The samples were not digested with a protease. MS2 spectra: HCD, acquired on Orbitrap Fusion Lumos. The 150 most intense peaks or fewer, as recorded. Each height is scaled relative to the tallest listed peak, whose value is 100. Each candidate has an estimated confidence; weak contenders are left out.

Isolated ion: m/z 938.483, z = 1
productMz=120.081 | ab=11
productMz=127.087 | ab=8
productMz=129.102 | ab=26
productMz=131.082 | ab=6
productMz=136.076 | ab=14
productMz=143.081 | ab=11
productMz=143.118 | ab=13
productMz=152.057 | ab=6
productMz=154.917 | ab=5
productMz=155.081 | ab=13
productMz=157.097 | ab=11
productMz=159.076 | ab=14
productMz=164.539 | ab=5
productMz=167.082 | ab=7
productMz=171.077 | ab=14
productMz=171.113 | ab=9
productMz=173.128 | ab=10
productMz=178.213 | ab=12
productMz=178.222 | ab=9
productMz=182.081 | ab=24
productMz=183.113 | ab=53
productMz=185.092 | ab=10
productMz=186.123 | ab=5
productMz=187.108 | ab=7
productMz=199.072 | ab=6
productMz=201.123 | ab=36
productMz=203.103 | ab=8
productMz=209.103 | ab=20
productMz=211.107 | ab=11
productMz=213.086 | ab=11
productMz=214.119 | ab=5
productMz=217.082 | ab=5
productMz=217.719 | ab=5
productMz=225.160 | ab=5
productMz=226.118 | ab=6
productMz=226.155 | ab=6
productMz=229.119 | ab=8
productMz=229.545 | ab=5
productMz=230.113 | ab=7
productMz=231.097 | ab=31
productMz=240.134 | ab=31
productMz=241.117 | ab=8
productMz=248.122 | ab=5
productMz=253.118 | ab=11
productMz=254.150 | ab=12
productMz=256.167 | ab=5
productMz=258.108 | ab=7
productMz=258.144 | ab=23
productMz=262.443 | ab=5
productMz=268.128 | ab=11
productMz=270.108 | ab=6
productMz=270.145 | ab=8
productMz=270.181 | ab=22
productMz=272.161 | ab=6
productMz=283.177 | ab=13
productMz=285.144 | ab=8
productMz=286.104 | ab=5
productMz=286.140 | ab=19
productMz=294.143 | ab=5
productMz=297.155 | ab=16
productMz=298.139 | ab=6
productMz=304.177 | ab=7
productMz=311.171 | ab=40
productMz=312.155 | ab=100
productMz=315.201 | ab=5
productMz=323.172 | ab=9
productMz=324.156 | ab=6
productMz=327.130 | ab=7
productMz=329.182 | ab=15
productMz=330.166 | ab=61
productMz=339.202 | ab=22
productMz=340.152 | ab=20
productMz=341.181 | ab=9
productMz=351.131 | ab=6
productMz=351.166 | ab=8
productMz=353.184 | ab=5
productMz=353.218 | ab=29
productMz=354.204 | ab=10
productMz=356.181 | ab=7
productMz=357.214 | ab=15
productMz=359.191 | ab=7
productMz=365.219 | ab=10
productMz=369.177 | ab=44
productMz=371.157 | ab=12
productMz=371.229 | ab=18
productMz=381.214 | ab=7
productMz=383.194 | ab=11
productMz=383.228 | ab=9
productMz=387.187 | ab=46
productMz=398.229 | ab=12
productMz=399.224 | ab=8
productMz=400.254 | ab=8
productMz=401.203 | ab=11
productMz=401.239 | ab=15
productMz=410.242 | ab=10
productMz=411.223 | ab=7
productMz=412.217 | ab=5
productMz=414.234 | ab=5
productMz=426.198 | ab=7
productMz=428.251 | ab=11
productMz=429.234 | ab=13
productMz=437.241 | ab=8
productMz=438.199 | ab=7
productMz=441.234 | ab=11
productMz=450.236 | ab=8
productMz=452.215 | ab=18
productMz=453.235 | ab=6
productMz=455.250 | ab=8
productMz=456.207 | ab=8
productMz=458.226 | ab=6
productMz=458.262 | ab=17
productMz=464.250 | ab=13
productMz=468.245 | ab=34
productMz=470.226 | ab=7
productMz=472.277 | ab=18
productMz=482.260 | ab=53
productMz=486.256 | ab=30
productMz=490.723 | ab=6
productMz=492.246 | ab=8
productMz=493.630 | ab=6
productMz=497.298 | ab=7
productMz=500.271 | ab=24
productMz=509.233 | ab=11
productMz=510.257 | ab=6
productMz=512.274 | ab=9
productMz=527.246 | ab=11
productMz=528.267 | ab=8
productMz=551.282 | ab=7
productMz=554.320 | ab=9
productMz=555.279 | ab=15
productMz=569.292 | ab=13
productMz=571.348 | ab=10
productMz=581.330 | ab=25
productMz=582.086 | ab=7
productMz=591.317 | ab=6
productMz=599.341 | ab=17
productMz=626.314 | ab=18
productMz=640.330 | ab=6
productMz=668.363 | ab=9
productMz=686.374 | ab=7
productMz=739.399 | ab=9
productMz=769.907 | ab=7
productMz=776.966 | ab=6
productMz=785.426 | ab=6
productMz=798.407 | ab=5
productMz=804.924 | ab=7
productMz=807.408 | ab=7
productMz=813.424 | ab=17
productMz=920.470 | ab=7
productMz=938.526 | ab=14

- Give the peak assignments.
  136.08: Imm-Y | 173.13: a2 | 182.08: y1 | 201.12: b2 | 253.12: y2 | 330.17: b3 | 340.15: y3 | 401.24: a4 | 411.22: b4-H2O | 429.23: b4 | 453.24: y4 | 458.26: a5 | 468.25: b5-H2O | 486.26: b5 | 492.25: y5-H2O | 510.26: y5 | 571.35: a6 | 581.33: b6-H2O | 591.32: y6-H2O | 599.34: b6 | 668.36: b7-H2O | 686.37: b7 | 739.40: b8-H2O | 920.47: precursor-H2O

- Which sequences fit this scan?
  VTEVGLSAY, confident

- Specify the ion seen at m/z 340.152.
  That's y3 at m/z 340.152, in other words the last 3 residues (SAY), charge 1+.